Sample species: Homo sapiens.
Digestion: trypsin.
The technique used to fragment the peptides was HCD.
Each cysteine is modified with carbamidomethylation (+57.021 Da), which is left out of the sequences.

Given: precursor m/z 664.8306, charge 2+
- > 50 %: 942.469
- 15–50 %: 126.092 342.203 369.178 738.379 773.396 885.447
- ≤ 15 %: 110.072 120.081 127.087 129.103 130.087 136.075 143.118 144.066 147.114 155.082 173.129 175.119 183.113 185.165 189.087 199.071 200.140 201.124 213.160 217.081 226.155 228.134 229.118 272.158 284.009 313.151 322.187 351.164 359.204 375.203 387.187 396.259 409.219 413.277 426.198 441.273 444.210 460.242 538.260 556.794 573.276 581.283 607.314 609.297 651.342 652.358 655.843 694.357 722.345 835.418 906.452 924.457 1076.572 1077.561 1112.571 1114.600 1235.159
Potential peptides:
- DTK(+42.01)GFSLESFR [confident, 99%]
Formula: C59H89N15O20
Mass error: +4.4 ppm
Intensity explained: 69%
Backbone bonds with an ion: 10 of 10
Protein match: Kinetochore-associated protein DSN1 homolog (DSN1, Q9H410)
Protein's organism: Homo sapiens
Order taken from the database: none
Peak labels: {"120.081": "imm(F)", "126.092": "imm(K(ac)-NH3)", "143.118": "imm(K(ac))", "173.129": "internal SL-CO", "175.119": "y1", "183.113": "internal SL-H2O", "189.087": "a2", "199.071": "b2-H2O", "200.140": "internal K(+42.01)G-CO", "201.124": "internal SL", "217.081": "b2", "228.134": "internal K(+42.01)G", "272.158": "internal TK(+42.01)", "322.187": "y2", "369.178": "b3-H2O", "375.203": "internal K(+42.01)GF", "387.187": "b3", "409.219": "y3", "426.198": "b4-H2O", "444.210": "b4", "538.260": "y4", "556.794": "y9^2", "607.314": "y10^2", "651.342": "y5", "738.379": "y6", "885.447": "y7", "924.457": "y8-H2O", "942.469": "y8", "1112.571": "y9"}